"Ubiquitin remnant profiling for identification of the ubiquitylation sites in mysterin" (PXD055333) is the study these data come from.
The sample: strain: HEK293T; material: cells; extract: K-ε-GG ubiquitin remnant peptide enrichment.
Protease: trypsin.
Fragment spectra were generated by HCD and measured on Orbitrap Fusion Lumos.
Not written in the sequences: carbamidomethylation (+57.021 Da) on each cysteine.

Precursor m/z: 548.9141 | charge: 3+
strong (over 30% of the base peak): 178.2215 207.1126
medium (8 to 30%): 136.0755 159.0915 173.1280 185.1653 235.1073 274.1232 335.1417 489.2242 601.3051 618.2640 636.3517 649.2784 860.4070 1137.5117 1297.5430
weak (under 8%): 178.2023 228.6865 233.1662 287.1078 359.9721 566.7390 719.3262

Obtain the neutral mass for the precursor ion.
Neutral mass = 3 × (m/z − 1.00728) = 1643.720 Da.

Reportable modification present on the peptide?
Yes, it bears a diglycine remnant of ubiquitin on K7.

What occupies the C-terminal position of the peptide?
F (phenylalanine).

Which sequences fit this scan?
SFICNYK(+114.04)EHWF - 99%

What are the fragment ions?
136.0755 [immonium Y], 159.0915 [immonium W], 207.1126 [a2], 235.1073 [b2], 274.1232 [int IC], 489.2242 [y3], 618.2640 [y4], 649.2784 [y8^2], 860.4070 [y5], 1137.5117 [y7], 1297.5430 [y8]

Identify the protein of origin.
Ataxin-3 (ATXN3, P54252), residues 111 to 121.